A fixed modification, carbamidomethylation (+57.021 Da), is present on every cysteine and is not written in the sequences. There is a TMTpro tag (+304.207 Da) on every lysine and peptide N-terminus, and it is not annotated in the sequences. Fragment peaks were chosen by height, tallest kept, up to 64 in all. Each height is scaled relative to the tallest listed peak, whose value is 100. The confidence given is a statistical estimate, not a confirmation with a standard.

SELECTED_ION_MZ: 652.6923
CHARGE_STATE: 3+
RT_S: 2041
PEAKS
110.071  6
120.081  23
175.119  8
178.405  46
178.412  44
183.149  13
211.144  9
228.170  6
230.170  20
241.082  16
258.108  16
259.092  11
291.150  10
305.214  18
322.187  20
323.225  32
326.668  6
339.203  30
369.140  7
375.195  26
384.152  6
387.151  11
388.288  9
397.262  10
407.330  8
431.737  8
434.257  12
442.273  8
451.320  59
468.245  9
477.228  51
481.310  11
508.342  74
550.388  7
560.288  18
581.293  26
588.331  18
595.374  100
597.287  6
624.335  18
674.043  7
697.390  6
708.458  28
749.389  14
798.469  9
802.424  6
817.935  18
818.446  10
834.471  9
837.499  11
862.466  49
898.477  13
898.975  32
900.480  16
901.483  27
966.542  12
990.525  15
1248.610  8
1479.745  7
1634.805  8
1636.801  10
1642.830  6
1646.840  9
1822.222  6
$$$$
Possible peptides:
- EM(ox)APLQEELSGK	firm, 99%
Molecular formula: C72[13C]14H144N16[15N]4O28S
Matched intensity: 46%
Cleavages seen: 10 of 11
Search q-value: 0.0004
Protein: FYVE and coiled-coil domain-containing protein 1 (FYCO1, Q9BQS8)
Position in protein: 451-462
Identified fragments: 451.320 y1 | 508.342 y2 | 595.374 y3 | 708.458 y4 | 837.499 y5 | 966.542 y6 | 434.257 b1 | 581.293 b2 | 749.389 b4 | 862.466 b5 | 990.525 b6 | 1248.610 b8 | 588.331 b3-CH4SO | 798.469 b5-CH4SO | 624.335 a3 | 834.471 a5 | 339.203 internal PLQ | 369.140 internal QEE-H2O | 387.151 internal QEE | 468.245 internal PLQE | 597.287 internal PLQEE | 305.214 whole tag

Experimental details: Source species: Homo sapiens. Experimental condition: strain: HCT116; material: cell lysate; extract: soluble fraction after 48-58 °C heat gradient; multiplexed treatments: water control, O-acetyl-ADP-ribose, ADP-ribose, nicotinamide, NAD, AMP (1 mM each). Protein cleavage by trypsin. Acquisition: HCD on Orbitrap Fusion Lumos.